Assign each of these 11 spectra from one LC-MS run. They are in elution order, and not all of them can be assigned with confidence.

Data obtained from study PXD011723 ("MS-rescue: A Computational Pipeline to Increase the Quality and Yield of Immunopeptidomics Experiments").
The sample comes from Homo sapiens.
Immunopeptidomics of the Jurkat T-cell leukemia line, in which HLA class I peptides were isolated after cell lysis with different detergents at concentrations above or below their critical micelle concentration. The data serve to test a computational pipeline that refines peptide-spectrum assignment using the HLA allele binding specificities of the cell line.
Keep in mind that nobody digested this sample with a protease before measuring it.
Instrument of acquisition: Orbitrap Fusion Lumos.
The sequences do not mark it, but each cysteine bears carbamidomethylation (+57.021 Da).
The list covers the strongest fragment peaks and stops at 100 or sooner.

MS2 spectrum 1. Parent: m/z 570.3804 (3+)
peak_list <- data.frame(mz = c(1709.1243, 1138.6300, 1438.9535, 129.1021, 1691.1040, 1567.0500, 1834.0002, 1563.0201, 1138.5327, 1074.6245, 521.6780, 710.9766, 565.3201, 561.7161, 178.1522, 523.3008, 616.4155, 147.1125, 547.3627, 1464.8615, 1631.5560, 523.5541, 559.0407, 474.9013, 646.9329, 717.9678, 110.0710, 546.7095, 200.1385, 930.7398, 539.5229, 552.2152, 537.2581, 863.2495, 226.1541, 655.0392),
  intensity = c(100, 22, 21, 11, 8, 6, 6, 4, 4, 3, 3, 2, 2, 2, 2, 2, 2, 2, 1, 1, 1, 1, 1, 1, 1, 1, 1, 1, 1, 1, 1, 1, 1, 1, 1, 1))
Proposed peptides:
* KAAKPKAAKAKKAAAKK (likely, 65%)
* AAKPKAAKAKKAAAKKK (unlikely, 25%)
Different peptides fit this precursor.
Peak annotations for the leading candidate: y1-H2O (129.1021) | y1 (147.1125) | b2 (200.1385) | b11++ (547.3627) | y6 (616.4155) | b13++ (646.9329) | b15++ (717.9678) | y14 (1438.9535) | b16 (1563.0201) | precursor (1709.1243)

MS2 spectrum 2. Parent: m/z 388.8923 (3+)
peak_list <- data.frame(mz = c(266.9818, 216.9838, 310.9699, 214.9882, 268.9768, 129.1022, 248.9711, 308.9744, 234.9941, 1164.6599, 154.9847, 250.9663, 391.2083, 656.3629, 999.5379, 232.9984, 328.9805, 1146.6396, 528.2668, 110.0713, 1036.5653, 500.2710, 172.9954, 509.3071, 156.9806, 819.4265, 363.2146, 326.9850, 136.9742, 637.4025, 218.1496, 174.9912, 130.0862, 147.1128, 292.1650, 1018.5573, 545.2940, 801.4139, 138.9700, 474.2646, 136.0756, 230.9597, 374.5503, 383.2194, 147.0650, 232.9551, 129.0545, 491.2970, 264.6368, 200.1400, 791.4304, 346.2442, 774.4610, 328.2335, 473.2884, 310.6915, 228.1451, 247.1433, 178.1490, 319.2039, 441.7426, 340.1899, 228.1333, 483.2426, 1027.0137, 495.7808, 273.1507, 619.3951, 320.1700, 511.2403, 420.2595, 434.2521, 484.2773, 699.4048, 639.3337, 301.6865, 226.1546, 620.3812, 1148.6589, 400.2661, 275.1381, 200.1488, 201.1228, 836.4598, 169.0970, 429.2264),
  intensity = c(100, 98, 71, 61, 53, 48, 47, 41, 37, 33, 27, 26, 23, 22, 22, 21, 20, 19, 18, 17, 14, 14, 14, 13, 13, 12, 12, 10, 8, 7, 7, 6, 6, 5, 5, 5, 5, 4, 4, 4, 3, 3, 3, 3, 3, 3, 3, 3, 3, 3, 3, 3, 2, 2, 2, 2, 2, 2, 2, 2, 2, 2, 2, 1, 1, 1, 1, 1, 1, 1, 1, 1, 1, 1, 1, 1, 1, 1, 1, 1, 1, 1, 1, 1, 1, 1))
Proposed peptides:
* RAYHKYKAK (confident, 99%)
Elemental formula: C54H85N17O12; Error: -1.1 ppm; Cleavages seen: 7 of 8; Taxon: Homo sapiens
Peak annotations: imm. H (110.0713) | y1-H2O (129.1022) | y1-NH3 (130.0862) | imm. Y (136.0756) | y1 (147.1128) | y2-H2O (200.1400) | a2 (200.1488) | y2-NH3 (201.1228) | y2 (218.1496) | b2 (228.1451) | b4++ (264.6368) | y5-NH3++ (310.6915) | y5++ (319.2039) | b5-NH3++ (320.1700) | y3-H2O (328.2335) | y3 (346.2442) | a3 (363.2146) | precursor-NH3+++ (383.2194) | b3 (391.2083) | b7++ (474.2646) | y4-H2O (491.2970) | a4 (500.2710) | y4 (509.3071) | b4-NH3 (511.2403) | b4 (528.2668) | y5-NH3 (620.3812) | y5 (637.4025) | b5-NH3 (639.3337) | b5 (656.3629) | y6 (774.4610) | a6 (791.4304) | b6-H2O (801.4139) | b6 (819.4265) | b8 (1018.5573) | precursor (1164.6599)

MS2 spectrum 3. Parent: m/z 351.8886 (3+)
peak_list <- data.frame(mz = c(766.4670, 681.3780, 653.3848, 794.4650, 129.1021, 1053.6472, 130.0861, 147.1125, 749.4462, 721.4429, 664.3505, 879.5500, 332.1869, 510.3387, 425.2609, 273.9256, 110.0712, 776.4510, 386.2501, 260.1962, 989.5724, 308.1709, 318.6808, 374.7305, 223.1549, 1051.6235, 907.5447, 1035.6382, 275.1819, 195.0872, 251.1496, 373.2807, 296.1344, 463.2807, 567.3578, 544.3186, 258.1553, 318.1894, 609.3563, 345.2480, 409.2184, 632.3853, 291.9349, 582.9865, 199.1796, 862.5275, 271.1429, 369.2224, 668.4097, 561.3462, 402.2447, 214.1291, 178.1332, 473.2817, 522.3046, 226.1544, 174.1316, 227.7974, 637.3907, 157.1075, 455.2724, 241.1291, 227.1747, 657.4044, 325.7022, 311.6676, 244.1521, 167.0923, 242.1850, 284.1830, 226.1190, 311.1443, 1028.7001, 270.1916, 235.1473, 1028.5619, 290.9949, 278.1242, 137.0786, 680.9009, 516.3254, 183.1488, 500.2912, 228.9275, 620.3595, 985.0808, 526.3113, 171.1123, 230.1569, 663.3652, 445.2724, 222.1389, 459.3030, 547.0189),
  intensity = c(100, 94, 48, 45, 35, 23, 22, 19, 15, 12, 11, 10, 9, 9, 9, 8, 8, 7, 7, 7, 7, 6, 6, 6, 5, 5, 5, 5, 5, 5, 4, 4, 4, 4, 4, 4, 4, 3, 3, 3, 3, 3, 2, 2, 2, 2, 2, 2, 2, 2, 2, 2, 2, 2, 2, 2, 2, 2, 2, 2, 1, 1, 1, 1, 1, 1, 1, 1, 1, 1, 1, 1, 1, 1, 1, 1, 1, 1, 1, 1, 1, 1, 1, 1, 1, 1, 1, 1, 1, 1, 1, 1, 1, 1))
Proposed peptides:
* RTKTGHILK (confident, 99%)
Elemental formula: C46H84N16O12; Error: -1.4 ppm; Cleavages seen: 7 of 8; Taxon: Homo sapiens
Peak annotations: imm. H (110.0712) | y1-H2O (129.1021) | y1-NH3 (130.0861) | y1 (147.1125) | internal GH-CO (167.0923) | internal GH (195.0872) | internal IL-CO (199.1796) | internal HI-CO (223.1549) | internal IL (227.1747) | b4-H2O++ (235.1473) | b2-NH3 (241.1291) | y2-H2O (242.1850) | b4++ (244.1521) | internal HI (251.1496) | b2 (258.1553) | y2 (260.1962) | internal TGH-H2O (278.1242) | y5++ (284.1830) | internal TGH (296.1344) | internal GHI (308.1709) | y6-H2O++ (325.7022) | b6-H2O++ (332.1869) | b3-NH3 (369.2224) | y3 (373.2807) | b3 (386.2501) | internal TGHI (409.2184) | b8-H2O++ (445.2724) | y4 (510.3387) | a5 (516.3254) | b5-H2O (526.3113) | b5 (544.3186) | y5 (567.3578) | a6 (653.3848) | b6-H2O (663.3652) | b6-NH3 (664.3505) | y6 (668.4097) | b6 (681.3780) | a7 (766.4670) | b7-H2O (776.4510) | b7 (794.4650) | a8 (879.5500) | b8 (907.5447) | precursor (1053.6472)

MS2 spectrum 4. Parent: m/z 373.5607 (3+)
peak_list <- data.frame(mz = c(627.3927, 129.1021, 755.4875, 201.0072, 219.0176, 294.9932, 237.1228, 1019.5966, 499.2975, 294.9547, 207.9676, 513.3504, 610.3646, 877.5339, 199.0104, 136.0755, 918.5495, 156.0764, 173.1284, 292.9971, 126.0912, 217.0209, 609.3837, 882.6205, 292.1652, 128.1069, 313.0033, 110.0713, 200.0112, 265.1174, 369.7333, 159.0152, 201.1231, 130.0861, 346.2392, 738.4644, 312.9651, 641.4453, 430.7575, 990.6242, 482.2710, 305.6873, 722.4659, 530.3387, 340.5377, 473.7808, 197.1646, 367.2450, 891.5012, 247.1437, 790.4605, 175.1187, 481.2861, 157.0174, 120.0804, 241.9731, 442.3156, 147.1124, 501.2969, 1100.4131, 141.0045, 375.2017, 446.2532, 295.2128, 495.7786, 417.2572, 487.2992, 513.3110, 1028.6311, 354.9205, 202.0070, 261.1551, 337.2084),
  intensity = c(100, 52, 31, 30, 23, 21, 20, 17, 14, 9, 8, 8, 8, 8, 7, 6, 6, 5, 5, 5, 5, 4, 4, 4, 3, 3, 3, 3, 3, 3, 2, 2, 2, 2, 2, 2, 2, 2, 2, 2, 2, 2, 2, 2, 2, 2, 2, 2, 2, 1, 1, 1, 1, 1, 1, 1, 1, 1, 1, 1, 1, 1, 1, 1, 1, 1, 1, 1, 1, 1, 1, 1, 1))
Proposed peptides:
* VTYKPLRNK (confident, 99%)
Elemental formula: C51H87N15O13; Error: -0.5 ppm; Cleavages seen: 8 of 8; Taxon: Homo sapiens
Peak annotations: y1-H2O (129.1021) | y1-NH3 (130.0861) | imm. Y (136.0755) | y1 (147.1124) | a2 (173.1284) | b2 (201.1231) | y2 (261.1551) | y5-NH3++ (305.6873) | y8+++ (340.5377) | internal PLR (367.2450) | y6-NH3++ (369.7333) | y3 (417.2572) | internal PLRN (481.2861) | y8-H2O++ (501.2969) | y4-NH3 (513.3110) | y4 (530.3387) | y5-NH3 (610.3646) | y5 (627.3927) | y6-NH3 (738.4644) | y6 (755.4875) | y7 (918.5495) | y8 (1019.5966)

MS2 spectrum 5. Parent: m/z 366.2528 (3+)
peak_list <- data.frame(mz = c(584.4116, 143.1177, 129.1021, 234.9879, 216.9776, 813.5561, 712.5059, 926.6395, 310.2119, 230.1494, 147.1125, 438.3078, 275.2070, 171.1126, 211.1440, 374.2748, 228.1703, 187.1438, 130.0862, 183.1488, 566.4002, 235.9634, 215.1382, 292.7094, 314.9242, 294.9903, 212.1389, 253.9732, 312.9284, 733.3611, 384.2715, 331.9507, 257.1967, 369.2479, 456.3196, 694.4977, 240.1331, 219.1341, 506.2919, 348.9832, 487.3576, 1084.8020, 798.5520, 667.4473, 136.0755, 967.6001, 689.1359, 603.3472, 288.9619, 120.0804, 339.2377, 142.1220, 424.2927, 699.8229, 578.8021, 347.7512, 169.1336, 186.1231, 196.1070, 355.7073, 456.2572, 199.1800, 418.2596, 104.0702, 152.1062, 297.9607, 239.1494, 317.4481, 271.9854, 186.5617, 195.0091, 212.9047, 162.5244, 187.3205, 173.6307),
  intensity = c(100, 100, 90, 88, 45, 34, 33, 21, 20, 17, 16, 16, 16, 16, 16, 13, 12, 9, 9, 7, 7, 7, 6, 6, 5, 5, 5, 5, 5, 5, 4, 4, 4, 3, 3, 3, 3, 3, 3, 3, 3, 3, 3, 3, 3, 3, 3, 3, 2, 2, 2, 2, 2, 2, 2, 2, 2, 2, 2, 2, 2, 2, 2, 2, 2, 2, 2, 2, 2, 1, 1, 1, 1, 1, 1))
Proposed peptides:
* GLLTKPIVKK (confident, 99%)
Elemental formula: C52H97N13O12; Error: -1.3 ppm; Cleavages seen: 8 of 9
Peak annotations: y1-H2O (129.1021) | y1-NH3 (130.0862) | a2 (143.1177) | y1 (147.1125) | b2 (171.1126) | internal PI-CO (183.1488) | internal LT-CO (187.1438) | internal PI (211.1440) | internal TK-H2O (212.1389) | internal LT (215.1382) | internal VK (228.1703) | internal TK (230.1494) | y2-H2O (257.1967) | y2 (275.2070) | y5++ (292.7094) | internal PIV (310.2119) | internal KPI (339.2377) | y3 (374.2748) | internal KPIV (438.3078) | internal LLTK (456.3196) | y4 (487.3576) | y5 (584.4116) | y6 (712.5059) | y7 (813.5561) | y8 (926.6395)

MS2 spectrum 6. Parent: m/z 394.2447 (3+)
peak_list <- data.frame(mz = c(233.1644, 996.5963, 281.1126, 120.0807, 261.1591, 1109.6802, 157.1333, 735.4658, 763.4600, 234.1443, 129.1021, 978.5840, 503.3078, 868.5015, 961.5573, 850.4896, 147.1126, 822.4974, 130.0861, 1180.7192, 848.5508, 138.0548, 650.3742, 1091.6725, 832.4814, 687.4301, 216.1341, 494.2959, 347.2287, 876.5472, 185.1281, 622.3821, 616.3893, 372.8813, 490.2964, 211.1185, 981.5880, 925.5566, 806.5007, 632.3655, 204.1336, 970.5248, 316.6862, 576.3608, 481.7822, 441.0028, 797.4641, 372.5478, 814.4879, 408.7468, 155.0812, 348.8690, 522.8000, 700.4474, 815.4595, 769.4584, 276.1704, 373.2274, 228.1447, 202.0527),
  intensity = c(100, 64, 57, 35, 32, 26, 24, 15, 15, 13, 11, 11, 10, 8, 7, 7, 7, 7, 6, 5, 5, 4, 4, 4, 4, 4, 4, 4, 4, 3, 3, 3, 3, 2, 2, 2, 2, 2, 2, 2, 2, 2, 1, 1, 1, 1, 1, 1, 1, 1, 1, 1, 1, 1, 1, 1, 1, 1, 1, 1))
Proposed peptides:
* AIARFKFLSK (confident, 99%)
Elemental formula: C57H93N15O12; Error: -0.5 ppm; Cleavages seen: 8 of 9; Taxon: Homo sapiens
Peak annotations: imm. F (120.0807) | y1-H2O (129.1021) | y1-NH3 (130.0861) | y1 (147.1126) | a2 (157.1333) | b2 (185.1281) | y2-H2O (216.1341) | y2 (234.1443) | y3 (347.2287) | b7-H2O++ (408.7468) | y4 (494.2959) | internal ARFK (503.3078) | b6 (687.4301) | y6 (769.4584) | y7 (925.5566) | y8-H2O (978.5840) | y8 (996.5963) | y9-H2O (1091.6725) | y9 (1109.6802) | precursor (1180.7192)

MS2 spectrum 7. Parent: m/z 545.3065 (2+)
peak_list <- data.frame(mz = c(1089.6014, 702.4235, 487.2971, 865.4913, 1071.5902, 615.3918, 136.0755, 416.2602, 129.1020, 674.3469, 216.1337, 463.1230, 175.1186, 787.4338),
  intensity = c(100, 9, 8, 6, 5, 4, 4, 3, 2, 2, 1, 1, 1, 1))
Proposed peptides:
* [Gln->pyro-Glu]-QLYSKAIQR (confident, 99%)
Elemental formula: C49H80N14O14; Error: +0.6 ppm; Cleavages seen: 7 of 8; Taxon: Homo sapiens
Peak annotations: imm. Y (136.0755) | y1 (175.1186) | y3 (416.2602) | y4 (487.2971) | y5 (615.3918) | b6 (674.3469) | y6 (702.4235) | b7 (787.4338) | y7 (865.4913) | precursor (1089.6014)

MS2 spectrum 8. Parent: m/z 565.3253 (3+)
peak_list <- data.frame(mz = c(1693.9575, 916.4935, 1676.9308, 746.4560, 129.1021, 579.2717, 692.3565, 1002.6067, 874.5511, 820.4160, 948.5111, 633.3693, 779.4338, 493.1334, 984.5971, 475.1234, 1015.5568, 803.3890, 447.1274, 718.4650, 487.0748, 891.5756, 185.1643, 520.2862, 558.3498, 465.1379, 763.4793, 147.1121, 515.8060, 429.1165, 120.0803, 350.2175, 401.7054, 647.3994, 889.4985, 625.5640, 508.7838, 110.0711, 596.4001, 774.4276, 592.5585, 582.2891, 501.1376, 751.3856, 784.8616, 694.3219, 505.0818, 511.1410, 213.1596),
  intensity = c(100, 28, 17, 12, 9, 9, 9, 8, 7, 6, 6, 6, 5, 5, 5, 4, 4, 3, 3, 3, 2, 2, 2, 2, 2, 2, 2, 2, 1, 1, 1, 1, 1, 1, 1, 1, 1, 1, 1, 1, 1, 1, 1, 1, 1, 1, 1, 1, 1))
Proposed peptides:
* RIYSILKQIGSGGSSK (probable, 90%)
Elemental formula: C74H128N22O23; Error: +1.1 ppm; Cleavages seen: 7 of 15; Taxon: Homo sapiens
Peak annotations: y1-H2O (129.1021) | y1 (147.1121) | y9-H2O++ (401.7054) | b4 (520.2862) | b9++ (558.3498) | y7 (579.2717) | b5 (633.3693) | y8 (692.3565) | b6 (746.4560) | b15++ (774.4276) | y9-NH3 (803.3890) | y9 (820.4160) | b7 (874.5511) | y10 (948.5111) | b8-H2O (984.5971) | b8 (1002.6067) | precursor (1693.9575)

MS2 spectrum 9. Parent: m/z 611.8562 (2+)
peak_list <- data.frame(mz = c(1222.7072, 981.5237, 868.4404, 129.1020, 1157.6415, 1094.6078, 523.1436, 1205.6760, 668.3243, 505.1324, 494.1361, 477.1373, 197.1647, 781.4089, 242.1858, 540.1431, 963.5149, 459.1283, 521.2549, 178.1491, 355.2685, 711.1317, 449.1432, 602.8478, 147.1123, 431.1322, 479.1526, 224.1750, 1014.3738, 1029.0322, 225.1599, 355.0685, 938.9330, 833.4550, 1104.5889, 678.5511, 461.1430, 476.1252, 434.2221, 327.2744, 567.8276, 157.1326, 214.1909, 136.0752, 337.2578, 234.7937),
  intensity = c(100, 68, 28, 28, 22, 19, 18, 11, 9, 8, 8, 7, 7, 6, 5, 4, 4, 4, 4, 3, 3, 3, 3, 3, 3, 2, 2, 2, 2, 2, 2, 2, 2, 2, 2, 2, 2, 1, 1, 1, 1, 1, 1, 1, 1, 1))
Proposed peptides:
* KIISIFSGTEK (confident, 99%)
Elemental formula: C56H95N13O17; Error: +0.8 ppm; Cleavages seen: 8 of 10; Taxon: Homo sapiens
Peak annotations: y1-H2O (129.1020) | y1 (147.1123) | a2 (214.1909) | b2-H2O (224.1750) | b2-NH3 (225.1599) | b2 (242.1858) | a3 (327.2744) | b3-H2O (337.2578) | b3 (355.2685) | y4 (434.2221) | y5 (521.2549) | precursor-H2O++ (602.8478) | y6 (668.3243) | y7 (781.4089) | y8 (868.4404) | y9-H2O (963.5149) | y9 (981.5237) | y10 (1094.6078) | precursor (1222.7072)

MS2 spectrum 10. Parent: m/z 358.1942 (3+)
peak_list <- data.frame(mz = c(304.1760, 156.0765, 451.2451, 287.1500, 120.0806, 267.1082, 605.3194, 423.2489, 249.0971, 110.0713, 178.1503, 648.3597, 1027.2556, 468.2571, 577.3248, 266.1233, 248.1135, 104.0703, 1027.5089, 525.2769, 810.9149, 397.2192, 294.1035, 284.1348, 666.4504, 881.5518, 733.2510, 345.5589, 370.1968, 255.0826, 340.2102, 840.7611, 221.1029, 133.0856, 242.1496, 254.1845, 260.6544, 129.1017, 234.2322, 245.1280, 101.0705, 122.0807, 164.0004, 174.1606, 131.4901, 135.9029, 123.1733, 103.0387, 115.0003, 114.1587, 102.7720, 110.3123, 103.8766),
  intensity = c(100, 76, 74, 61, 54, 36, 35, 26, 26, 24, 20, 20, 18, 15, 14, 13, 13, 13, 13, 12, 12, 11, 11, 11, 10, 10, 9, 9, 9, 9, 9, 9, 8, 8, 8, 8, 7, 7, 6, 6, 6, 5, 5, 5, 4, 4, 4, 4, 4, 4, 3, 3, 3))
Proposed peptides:
* FRFPGALQH (confident, 99%)
Elemental formula: C51H73N15O11; Error: -0.6 ppm; Cleavages seen: 7 of 8; Taxon: Homo sapiens
Peak annotations: imm. Q (101.0705) | imm. H (110.0713) | imm. F (120.0806) | y1 (156.0765) | internal LQ (242.1496) | internal FP (245.1280) | y2-H2O (266.1233) | y2-NH3 (267.1082) | y2 (284.1348) | b2-NH3 (287.1500) | b2 (304.1760) | y3 (397.2192) | a3 (423.2489) | b3 (451.2451) | y4 (468.2571) | y5 (525.2769) | a5 (577.3248) | b5 (605.3194)

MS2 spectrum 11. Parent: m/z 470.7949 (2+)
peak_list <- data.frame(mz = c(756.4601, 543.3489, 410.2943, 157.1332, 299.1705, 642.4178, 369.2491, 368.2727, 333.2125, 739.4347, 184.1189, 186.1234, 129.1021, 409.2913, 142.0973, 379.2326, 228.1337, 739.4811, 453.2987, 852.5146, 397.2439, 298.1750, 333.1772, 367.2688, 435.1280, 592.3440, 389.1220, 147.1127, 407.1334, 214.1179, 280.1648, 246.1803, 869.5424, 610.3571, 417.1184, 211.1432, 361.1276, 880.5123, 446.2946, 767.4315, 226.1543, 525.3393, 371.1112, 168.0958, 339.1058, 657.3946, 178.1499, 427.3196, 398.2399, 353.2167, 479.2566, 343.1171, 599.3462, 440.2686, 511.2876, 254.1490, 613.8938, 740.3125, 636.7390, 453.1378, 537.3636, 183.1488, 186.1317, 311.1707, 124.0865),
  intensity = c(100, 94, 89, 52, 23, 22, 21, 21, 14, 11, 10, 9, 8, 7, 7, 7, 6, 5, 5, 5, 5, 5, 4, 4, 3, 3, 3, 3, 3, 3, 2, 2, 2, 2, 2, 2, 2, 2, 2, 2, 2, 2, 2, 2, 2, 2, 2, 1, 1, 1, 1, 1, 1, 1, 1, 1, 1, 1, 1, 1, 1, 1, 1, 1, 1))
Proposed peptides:
* ALNVPISVK (confident, 99%)
Elemental formula: C43H77N11O12; Error: -0.1 ppm; Cleavages seen: 8 of 8; Taxon: Homo sapiens
Peak annotations: y1-H2O (129.1021) | y1 (147.1127) | a2 (157.1332) | internal PI-CO (183.1488) | internal NV-CO (186.1234) | internal PI (211.1432) | internal NV (214.1179) | internal LN (228.1337) | y2 (246.1803) | internal PIS-H2O (280.1648) | internal PIS (298.1750) | b3 (299.1705) | internal NVP (311.1707) | y3 (333.2125) | internal VPIS (397.2439) | b4 (398.2399) | y4 (446.2946) | y5-H2O (525.3393) | y5 (543.3489) | y6 (642.4178) | y7-NH3 (739.4347) | y7 (756.4601) | y8-NH3 (852.5146) | y8 (869.5424)